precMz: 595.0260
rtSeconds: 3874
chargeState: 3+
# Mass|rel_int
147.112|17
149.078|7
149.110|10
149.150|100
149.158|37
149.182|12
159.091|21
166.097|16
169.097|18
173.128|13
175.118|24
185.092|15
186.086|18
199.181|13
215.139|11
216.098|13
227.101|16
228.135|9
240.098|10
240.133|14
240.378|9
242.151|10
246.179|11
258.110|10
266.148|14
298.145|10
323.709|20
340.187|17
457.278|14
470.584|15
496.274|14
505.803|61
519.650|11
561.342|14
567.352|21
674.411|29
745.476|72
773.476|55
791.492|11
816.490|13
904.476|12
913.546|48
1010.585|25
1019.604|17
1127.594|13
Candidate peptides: {"GLLRPHVPPAAITTLAR": "90%"}
Modified residues: none
Molecular formula: C81H139N25O20
Share of listed intensity explained: 33%
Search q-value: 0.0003
Protein match: Dedicator of cytokinesis protein 7 (DOCK7, Q96N67)
Taxon: Homo sapiens
Residues whose order the peaks leave open: G1-H6, A10-I12, T13-A16
Fragment matches: y1 175.118 | y5 561.342 | y8 816.490 | y9 913.546 | y9²⁺ 457.278 | y10 1010.585 | y10²⁺ 505.803 | b6 674.411 | b7 773.476 | int. PAA 240.133 | int. PPA 266.148

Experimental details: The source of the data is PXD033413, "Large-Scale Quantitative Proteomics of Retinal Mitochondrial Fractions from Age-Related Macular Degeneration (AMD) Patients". The sample was taken from Homo sapiens. Sample details: material: retinal pigment epithelium, organelle-enriched fraction; clinical group: no AMD (Minnesota Grading System stage 1). Peptides were produced with trypsin as the protease. MS/MS acquired on Orbitrap Fusion Lumos.